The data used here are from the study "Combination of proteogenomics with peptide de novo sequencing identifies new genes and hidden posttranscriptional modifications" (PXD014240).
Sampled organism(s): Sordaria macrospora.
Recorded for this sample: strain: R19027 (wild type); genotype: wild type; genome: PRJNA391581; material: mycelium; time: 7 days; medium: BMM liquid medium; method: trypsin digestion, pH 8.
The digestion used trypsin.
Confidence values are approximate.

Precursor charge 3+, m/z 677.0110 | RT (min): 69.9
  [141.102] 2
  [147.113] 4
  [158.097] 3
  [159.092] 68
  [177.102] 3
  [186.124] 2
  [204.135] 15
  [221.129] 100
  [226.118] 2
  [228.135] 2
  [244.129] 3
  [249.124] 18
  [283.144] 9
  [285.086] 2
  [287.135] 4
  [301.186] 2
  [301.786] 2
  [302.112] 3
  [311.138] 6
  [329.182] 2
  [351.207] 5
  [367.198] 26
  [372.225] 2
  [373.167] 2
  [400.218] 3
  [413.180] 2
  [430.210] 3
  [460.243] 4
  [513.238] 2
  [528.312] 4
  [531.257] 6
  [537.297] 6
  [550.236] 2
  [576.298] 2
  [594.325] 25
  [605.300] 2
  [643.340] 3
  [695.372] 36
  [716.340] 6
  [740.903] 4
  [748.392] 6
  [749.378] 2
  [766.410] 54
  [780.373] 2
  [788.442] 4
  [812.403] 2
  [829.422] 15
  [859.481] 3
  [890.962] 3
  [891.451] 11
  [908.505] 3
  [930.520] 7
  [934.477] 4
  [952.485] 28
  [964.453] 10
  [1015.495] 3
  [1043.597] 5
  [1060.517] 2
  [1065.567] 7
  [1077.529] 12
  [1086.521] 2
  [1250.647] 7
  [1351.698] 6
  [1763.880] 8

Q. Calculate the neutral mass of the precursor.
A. Using (m/z − 1.00728) × 3, the mass is 2028.011 Da.

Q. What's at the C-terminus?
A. K, that is, lysine.

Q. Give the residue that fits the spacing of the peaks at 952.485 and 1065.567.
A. With a residue mass of 113.084, leucine or isoleucine (L/I) matches the gap of 113.082.

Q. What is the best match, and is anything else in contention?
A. {"TFWDKTGQLWATGGLYGK": "99%"}

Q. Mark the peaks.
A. {"y1 +K": 147.113, "y2 +G": 204.135, "y3 +Y": 367.198, "y5 +GL": 537.297, "y6 +G": 594.325, "y7 +T": 695.372, "y8 +A": 766.410, "y9 +W": 952.485, "y10 +L": 1065.567, "y12 +GQ": 1250.647, "y13 +T": 1351.698, "y16++ +WDK": 890.962, "b2 +TF": 249.124, "b4 +WD": 550.236, "b8": 964.453, "b9 +L": 1077.529, "y2-H2O": 186.124, "y8-H2O": 748.392, "y8-NH3": 749.378, "y9-H2O": 934.477, "y16-NH3": 1763.880, "b9-NH3": 1060.517, "a2": 221.129, "internal GGL": 228.135, "internal DK": 244.129, "internal TGQ": 287.135, "internal WD": 302.112, "internal TGGL": 329.182, "internal TGQL": 400.218, "internal WDK": 430.210, "internal WDKT": 531.257, "W immonium": 159.092}

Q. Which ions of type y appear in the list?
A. y1, y2, y3, y5, y6, y7, y8, y9, y10, y12, y13 and y16.

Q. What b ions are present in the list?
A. b2, b4, b8 and b9.

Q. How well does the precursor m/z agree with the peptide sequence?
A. Expected m/z 677.0108; deviation +0.3 ppm.